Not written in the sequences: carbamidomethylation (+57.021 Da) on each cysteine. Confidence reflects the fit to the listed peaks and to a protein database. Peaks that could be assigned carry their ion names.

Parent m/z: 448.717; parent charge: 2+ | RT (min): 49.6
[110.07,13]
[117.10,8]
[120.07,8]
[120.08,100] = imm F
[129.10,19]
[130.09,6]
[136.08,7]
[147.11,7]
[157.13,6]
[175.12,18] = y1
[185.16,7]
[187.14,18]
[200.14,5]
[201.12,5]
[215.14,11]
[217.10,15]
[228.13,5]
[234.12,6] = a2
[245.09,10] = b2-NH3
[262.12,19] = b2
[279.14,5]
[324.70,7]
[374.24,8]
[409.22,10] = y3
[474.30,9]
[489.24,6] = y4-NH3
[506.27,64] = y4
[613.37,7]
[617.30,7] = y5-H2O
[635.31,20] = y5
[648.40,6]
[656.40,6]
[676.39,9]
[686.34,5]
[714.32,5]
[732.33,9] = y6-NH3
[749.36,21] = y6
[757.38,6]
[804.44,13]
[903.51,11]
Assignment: FNEPSFR
Conf.: high, 99%
Close rivals: none close
Modifications: none; Monoisotopic mass: 895.4188 Da; Matched intensity: 55%; Cleavages seen: 5 of 6

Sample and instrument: Cleaved with trypsin. Fragmentation: HCD; instrument: Orbitrap Exploris 480.